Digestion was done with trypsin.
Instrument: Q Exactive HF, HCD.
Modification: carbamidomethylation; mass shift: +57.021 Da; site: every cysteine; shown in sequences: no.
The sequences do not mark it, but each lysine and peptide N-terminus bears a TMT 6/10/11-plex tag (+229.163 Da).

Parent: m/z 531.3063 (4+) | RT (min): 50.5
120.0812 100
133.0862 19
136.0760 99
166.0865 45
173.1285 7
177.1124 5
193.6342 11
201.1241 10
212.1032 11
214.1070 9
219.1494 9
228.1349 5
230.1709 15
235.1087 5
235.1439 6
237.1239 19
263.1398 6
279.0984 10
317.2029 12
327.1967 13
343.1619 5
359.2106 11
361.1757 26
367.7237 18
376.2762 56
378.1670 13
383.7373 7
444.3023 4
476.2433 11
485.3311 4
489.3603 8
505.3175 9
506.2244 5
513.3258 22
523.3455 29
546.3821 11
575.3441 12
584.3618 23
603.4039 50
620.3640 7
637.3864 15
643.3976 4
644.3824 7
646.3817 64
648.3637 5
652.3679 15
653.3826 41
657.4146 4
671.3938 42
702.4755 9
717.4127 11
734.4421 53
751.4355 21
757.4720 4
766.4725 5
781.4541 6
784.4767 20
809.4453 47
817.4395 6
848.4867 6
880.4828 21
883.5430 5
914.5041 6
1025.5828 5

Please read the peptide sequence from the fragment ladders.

Given a precursor m/z of 531.3063 and a charge of 4+, the neutral mass equals 2121.196 Da.

y fragments, read from the C-terminus, starting with one water and one proton (19.018):
y1 376.2762: +357.2584 = K(+229.16)
y2 523.3455: +147.0693 = F
y3 637.3864: +114.0409 = N
y4 734.4421: +97.0557 = P
y5 848.4867: +114.0446 = N
Interval from the last y ion to the full peptide (MH+): 1273.72 = a gap, not read here

b series read N-terminus first; origin at a proton (1.007):
b1 317.2029: +316.1956 = S with the terminal +229.16
b3 513.3258: +196.1229 = perhaps P + V (order unknown)
b4 584.3618: +71.0360 = A
b5 671.3938: +87.0320 = S
b6 784.4767: +113.0829 = L/I
b7 883.5430: +99.0663 = V

Across the two ladders, b 883.5430 to the complement of y 848.4867: 391.18 = a gap, not read here

The steps fix S<196.1229>ASLV<391.18>NPNFK, where a mass stands for residues that they leave open. Mass does not tell L from I, so L stands for either.

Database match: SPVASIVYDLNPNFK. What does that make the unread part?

- PV: calculated 196.121, observed 196.1229
- YDL: calculated 391.174, observed 391.18
Total: 2121.188 Da calculated, 2121.196 Da from the precursor.

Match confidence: 99%
Matched peaks:
mz,ion
376.2762,y1
523.3455,y2
637.3864,y3
734.4421,y4
367.7237,y4²⁺
848.4867,y5
317.2029,b1
513.3258,b3
584.3618,b4
671.3938,b5
784.4767,b6
883.5430,b7
620.3640,y3-NH3
717.4127,y4-NH3
359.2106,y4-NH3²⁺
653.3826,b5-H2O
766.4725,b6-H2O
485.3311,a3
643.3976,a5
173.1285,int(SI-CO)
201.1241,int(SI)
212.1032,int(NP)
228.1349,int(LN)
235.1439,int(VY-CO)
263.1398,int(VY)
279.0984,int(YD)
343.1619,int(DLN)
378.1670,int(VYD)
506.2244,int(YDLN)
120.0812,imm(F)
136.0760,imm(Y)
230.1709,whole tag